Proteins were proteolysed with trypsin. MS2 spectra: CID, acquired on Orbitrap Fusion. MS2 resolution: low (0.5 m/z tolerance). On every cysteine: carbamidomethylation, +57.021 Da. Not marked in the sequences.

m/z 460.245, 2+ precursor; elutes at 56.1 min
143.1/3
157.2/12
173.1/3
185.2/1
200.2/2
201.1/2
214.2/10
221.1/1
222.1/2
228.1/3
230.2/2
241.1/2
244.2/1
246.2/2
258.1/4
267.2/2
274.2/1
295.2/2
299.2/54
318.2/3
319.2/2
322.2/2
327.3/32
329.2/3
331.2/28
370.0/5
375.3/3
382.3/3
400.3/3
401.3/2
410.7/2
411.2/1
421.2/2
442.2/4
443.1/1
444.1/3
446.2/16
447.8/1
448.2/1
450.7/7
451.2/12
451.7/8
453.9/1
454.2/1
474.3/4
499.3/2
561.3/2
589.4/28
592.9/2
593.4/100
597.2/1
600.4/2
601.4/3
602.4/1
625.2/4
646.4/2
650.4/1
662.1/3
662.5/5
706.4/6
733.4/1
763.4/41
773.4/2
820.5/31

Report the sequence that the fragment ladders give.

The precursor's neutral mass is 918.475 Da, given m/z 460.245 and charge 2+.

Here is the y series, read from the C-terminus and starting from water plus a proton (19.018):
y? 331.2: +312.2 = a gap consistent with R + R
y? 446.2: +115.0 = D
y? 593.4: +147.2 = F
y? 706.4: +113.0 = L/I
y? 763.4: +57.0 = G
y? 820.5: +57.1 = G
Remainder from the last y ion to MH+: 99.0 = V

For the b series, read from the N-terminus and start from a proton (1.007):
b? 157.2: +156.2 = a gap consistent with R, or G + V
b? 214.2: +57.0 = G
b? 327.3: +113.1 = L/I
b? 474.3: +147.0 = F
b? 589.4: +115.1 = D
b? 773.4: +184.0 = a gap consistent with A + L/I, or P + S
From the last b ion up to MH+ less water: 128.1 = K/Q

These singly charged ions give only part of the sequence: VGGLFD{184.0}(K/Q). L is written for L/I.

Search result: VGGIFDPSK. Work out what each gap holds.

PS accounts for the 184.0 gap (calc. 184.085).
Calculated mass 918.481 Da; observed 918.475 Da.

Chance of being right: 99%
Identified fragments: 157.2: b2; 214.2: b3; 299.2: a4; 327.3: b4; 331.2: y3; 382.3: y7 2+; 446.2: y4; 451.2: precursor-H2O 2+; 474.3: b5; 589.4: b6; 593.4: y5; 706.4: y6; 763.4: y7; 773.4: b8; 820.5: y8